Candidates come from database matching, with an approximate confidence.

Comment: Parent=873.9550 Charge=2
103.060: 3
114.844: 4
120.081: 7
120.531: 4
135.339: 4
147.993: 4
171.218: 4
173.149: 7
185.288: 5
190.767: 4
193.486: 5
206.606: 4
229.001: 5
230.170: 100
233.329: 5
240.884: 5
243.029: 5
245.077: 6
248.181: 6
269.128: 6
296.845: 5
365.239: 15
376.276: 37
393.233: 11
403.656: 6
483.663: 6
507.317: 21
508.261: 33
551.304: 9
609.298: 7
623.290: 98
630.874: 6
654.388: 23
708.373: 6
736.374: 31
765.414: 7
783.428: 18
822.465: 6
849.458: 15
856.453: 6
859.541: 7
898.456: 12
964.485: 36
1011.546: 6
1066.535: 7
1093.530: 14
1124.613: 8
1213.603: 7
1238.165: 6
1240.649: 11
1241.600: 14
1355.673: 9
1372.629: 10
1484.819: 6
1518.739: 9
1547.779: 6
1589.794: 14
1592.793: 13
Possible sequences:
- [+229.1629]-YDDLIDEFMK[+229.1629] (99%)
Molecular formula: C74[13C]8H125N13[15N]2O24S; Theoretical neutral mass: 1745.8952 Da; Mass error: +0.2 ppm; Share of listed intensity explained: 66%; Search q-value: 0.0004; Protein match: Malic enzyme (ME2, A0A8C0SEL5); Protein positions: 231-240; Species: Canis lupus
Assigned peaks:
230.170 cleaved tag
623.290 b3
376.276 y1
964.485 b6
508.261 b2
736.374 b4
654.388 y3
507.317 y2
783.428 y4
365.239 a1
849.458 b5
1093.530 b7
898.456 y5
393.233 b1
1124.613 y7
765.414 y4-H2O
120.081 immonium F
1011.546 y6
245.077 int(DE)

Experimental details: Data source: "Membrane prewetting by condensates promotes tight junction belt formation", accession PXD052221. Sample species: Canis lupus familiaris. Time-resolved APEX2 proximity proteomics of ZO-1 in MDCK-II cells after a calcium switch, to follow how tight junction composition changes during belt assembly. Samples are compared with the calcium-depleted state (time zero) using TMT10plex labelling. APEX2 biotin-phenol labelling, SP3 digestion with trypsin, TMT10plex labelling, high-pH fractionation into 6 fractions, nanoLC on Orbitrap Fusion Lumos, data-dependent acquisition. Sample details: strain: MDCK-II. Proteins were digested with trypsin. The peptides were measured on Orbitrap Fusion Lumos.